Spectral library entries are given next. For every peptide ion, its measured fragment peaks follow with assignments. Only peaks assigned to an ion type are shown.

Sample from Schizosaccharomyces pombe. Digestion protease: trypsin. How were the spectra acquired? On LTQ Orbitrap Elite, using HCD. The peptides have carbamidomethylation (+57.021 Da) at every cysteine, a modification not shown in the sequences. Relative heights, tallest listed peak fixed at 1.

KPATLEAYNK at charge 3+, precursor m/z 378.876
129.102/0.26 [y1-H2O]
130.087/0.03 [y1-NH3]
136.075/0.22 [Y immonium]
147.112/0.18 [y1]
190.619/0.06 [b4-H2O^2]
207.114/0.07 [int. AY-CO]
226.156/0.08 [b2]
235.109/0.07 [int. AY]
244.130/0.09 [y2-NH3]
248.132/0.11 [y4^2]
261.155/0.38 [y2]
270.144/0.13 [int. PAT]
278.113/0.06 [int. YN]
297.193/0.05 [b3]
303.647/0.05 [y5-H2O^2]
360.189/0.03 [y6-H2O^2]
381.211/0.03 [b4-NH3]
383.230/0.09 [int. PATL]
398.239/1.00 [b4]
424.219/0.42 [y3]
483.330/0.07 [a5]
493.313/0.15 [b5-H2O]
494.296/0.03 [b5-NH3]
495.256/0.92 [y4]
511.323/0.87 [b5]
606.289/0.41 [y5-H2O]
622.352/0.04 [b6-H2O]
624.298/0.48 [y5]
640.366/0.25 [b6]
711.407/0.03 [b7]
Match confidence: almost certain

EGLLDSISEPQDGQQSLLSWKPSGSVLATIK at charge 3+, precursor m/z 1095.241
187.071/0.04 [b2]
300.154/0.17 [b3]
385.245/0.05 [a4]
395.227/0.06 [b4-H2O]
413.235/0.07 [b4]
510.257/0.11 [b5-H2O]
528.265/0.11 [b5]
550.831/0.04 [y11^2]
597.291/0.10 [b6-H2O]
615.299/0.14 [b6]
687.389/0.04 [y13^2]
700.382/0.06 [a7]
710.371/0.16 [b7-H2O]
728.385/0.10 [b7]
743.928/0.04 [y14^2]
797.389/0.04 [b8-H2O]
815.409/0.04 [b8]
926.442/0.14 [b9-H2O]
944.450/0.15 [b9]
972.574/0.13 [y10]
1000.548/0.11 [y19^2]
1058.065/0.05 [y20^2]
1089.215/0.06 [prec-H2O^3]
1161.606/0.04 [y22-H2O^2]
1170.629/1.00 [y22^2]
1235.149/0.15 [y23^2]
1269.663/0.03 [y24-H2O^2]
1270.142/0.05 [y24-NH3^2]
1278.665/0.63 [y24^2]
1335.214/0.12 [y25^2]
1369.717/0.03 [y26-H2O^2]
1370.162/0.03 [b26^2]
1378.734/0.13 [y26^2]
1427.710/0.04 [y27-NH3^2]
1436.264/0.14 [y27^2]
Match confidence: almost certain

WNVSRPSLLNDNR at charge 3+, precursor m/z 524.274
159.091/0.54 [W immonium]
284.102/0.17 [b2-NH3]
289.162/0.25 [y2]
301.130/0.16 [b2]
313.657/0.02 [b5-NH3^2]
316.159/0.03 [y5^2]
383.168/0.02 [b3-NH3]
404.189/0.03 [y3]
462.238/0.02 [b8-NH3^2]
518.231/0.17 [y4]
518.598/0.81 [prec-NH3^3]
518.781/0.03 [b9-NH3^2]
542.795/0.02 [y9^2]
586.312/0.50 [y10^2]
631.315/0.08 [y5]
633.316/0.04 [b11-NH3^2]
635.847/0.74 [y11^2]
684.353/0.16 [y12-NH3^2]
692.867/1.00 [y12^2]
923.471/0.07 [b8-NH3]
928.484/0.04 [y8]
940.494/0.02 [b8]
Match confidence: almost certain

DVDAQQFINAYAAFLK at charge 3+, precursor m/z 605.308
120.081/0.40 [F immonium]
136.076/0.11 [Y immonium]
147.112/0.03 [y1]
186.087/0.05 [int. NA]
187.108/1.00 [a2]
215.103/0.27 [b2]
228.134/0.04 [int. IN]
233.164/0.06 [int. FI-CO]
257.124/0.05 [int. QQ]
260.197/0.08 [y2]
261.162/0.04 [int. FI]
306.146/0.04 [int. AYA]
315.129/0.05 [int. DAQ]
328.162/0.05 [int. AQQ]
330.130/0.17 [b3]
401.167/0.06 [b4]
407.264/0.07 [y3]
440.731/0.04 [y8-NH3^2]
443.190/0.13 [int. DAQQ]
449.243/0.05 [y8^2]
478.301/0.14 [y4]
529.223/0.10 [b5]
549.340/0.32 [y5]
657.284/0.30 [b6]
712.402/0.46 [y6]
783.443/0.28 [y7]
804.352/0.33 [b7]
897.484/0.87 [y8]
1010.567/0.27 [y9]
1157.635/0.16 [y10]
1285.692/0.11 [y11]
Match confidence: almost certain